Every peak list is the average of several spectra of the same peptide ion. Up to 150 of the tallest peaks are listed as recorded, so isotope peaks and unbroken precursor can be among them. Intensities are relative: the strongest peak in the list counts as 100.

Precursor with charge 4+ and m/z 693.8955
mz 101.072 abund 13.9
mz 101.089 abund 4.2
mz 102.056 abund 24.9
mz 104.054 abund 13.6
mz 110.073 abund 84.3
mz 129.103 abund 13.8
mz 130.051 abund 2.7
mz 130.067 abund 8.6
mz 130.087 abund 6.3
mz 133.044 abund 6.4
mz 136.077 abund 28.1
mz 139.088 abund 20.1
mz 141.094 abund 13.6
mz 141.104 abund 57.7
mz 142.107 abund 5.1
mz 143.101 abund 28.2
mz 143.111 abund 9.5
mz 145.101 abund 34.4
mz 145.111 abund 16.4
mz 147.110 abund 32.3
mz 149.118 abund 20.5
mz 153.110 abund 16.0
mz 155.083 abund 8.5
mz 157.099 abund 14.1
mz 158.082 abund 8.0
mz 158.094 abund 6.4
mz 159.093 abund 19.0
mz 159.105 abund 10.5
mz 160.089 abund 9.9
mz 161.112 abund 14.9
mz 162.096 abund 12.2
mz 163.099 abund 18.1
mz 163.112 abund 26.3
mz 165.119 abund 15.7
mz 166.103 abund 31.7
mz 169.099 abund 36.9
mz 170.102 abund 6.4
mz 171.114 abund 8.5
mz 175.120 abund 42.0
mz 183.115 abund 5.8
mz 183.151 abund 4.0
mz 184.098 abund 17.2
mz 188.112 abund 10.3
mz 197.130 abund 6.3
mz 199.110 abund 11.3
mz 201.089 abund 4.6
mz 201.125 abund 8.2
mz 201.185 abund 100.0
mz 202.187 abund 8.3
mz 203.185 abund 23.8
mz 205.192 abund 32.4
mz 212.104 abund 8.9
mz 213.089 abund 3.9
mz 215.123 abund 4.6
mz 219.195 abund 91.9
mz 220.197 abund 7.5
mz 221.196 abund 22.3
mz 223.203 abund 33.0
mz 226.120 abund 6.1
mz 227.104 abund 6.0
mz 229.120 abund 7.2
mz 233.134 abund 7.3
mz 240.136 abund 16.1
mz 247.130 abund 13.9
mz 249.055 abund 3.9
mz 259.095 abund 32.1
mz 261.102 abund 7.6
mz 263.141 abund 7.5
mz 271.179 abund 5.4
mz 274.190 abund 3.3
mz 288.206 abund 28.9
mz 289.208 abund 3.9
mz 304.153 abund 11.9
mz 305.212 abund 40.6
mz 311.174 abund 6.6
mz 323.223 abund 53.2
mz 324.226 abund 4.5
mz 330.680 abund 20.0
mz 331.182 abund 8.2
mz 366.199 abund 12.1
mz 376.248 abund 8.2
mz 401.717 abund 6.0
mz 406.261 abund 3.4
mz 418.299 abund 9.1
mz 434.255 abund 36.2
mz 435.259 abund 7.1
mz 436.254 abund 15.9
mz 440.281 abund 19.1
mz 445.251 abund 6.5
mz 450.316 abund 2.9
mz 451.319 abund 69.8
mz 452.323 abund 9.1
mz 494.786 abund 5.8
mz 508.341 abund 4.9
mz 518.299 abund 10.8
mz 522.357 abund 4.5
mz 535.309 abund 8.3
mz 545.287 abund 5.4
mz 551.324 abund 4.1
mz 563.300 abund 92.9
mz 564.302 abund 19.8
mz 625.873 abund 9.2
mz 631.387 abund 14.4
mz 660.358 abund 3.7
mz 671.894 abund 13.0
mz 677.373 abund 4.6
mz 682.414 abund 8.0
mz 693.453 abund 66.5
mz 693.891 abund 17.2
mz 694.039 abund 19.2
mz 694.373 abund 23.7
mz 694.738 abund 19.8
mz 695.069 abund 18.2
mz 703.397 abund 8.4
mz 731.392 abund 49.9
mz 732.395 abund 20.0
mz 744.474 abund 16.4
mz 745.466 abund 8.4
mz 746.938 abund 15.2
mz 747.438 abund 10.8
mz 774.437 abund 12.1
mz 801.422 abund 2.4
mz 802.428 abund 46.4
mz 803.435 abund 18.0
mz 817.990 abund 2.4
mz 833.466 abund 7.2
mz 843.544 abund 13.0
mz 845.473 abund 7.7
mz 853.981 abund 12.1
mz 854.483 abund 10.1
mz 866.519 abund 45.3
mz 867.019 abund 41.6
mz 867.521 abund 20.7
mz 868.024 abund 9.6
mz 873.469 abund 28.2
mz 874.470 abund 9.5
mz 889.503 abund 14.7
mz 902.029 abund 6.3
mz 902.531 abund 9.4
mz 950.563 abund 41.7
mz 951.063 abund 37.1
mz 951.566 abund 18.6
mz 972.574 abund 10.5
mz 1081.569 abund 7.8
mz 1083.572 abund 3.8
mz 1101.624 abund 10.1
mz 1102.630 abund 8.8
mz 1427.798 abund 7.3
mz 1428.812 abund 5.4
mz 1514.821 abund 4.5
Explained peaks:
ion	m/z
b2	563.30
b4	731.39
b5	802.43
y12(2+)	866.52
y1	175.12
y14(2+)	950.56
y12(2+) 13C	867.02
tag ion	305.21
y14(2+) 13C	951.06
b1	434.26
y2	288.21
b6	873.47
immonium E	102.06
y12(2+) 13C2	867.52
b4 13C	732.40
b2 13C	564.30
y14(2+) 13C2	951.57
b5 13C	803.44
prec(4+)	693.89
y6	744.47
internal PAA	240.14
internal PTK(itraq8)EE	889.50
y5	631.39
y7	843.54
a5	774.44
y4	518.30
y8	972.57
y9	1101.62
y12(2+) 13C3	868.02
b6 13C	874.47
y13(2+) 13C	902.53
y9 13C	1102.63
a4	703.40
y6 13C	745.47
a2	535.31
a6	845.47
b1 13C	435.26
internal PAAA	311.17
y1-17	158.09
y13(2+)	902.03
b2-18	545.29
y2-17	271.18
y9(2+)	551.32
y2 13C	289.21
b3	660.36
a1	406.26
y11(2+)	817.99
Sequence: (itraq8)-EEPAAAPAPTK(itraq8)EEVLLTEIR
Estimated confidence: 99%
Chemical formula: C109[13C]14H206N30[15N]2O39
Explained intensity: 35%
Protein match: Large-conductance mechanosensitive channel (mscL, P0A742)

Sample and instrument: Organism of origin: Escherichia coli. Peptides were fragmented with HCD.